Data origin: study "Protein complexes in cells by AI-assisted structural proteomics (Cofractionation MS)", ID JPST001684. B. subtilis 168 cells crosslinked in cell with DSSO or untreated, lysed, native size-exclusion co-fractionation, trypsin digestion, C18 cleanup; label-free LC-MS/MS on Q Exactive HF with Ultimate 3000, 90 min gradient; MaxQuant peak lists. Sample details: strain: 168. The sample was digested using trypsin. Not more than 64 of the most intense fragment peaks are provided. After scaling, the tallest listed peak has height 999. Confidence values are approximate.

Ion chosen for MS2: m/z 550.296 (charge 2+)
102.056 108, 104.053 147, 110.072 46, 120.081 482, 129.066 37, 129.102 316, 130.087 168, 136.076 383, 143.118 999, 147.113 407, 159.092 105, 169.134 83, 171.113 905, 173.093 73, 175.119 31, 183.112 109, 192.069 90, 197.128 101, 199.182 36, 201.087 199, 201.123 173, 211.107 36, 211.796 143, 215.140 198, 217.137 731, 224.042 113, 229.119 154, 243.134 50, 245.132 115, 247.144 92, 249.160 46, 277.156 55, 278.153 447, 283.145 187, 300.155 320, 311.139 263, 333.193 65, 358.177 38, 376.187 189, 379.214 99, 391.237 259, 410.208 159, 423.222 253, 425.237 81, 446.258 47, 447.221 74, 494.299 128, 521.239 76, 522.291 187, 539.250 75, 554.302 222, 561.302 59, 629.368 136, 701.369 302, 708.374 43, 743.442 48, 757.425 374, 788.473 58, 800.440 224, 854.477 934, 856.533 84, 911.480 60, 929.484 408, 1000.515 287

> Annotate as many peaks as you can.
143.118 → a2
171.113 → b2
217.137 → internal IM-CO
120.081 → imm(F)
278.153 → y2
929.484 → y7
147.113 → y1
136.076 → imm(Y)
300.155 → b3
129.102 → y1-H2O
701.369 → y5
1000.515 → y8
311.139 → internal FY
391.237 → y3
800.440 → y6
554.302 → y4
201.087 → internal AE
376.187 → internal EVF
283.145 → internal FY-CO
201.123 → internal EV-CO
130.087 → y1-NH3
410.208 → internal VFY
229.119 → internal EV
104.053 → imm(M)
245.132 → internal IM
102.056 → imm(E)
247.144 → internal VF
539.250 → internal EVFY
447.221 → internal AEVF
173.093 → internal AE-CO
911.480 → y7-H2O
277.156 → internal YI
249.160 → internal YI-CO
358.177 → internal EVF-H2O
211.107 → internal EV-H2O

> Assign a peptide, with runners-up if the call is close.
  VAEVFYIMK, 99%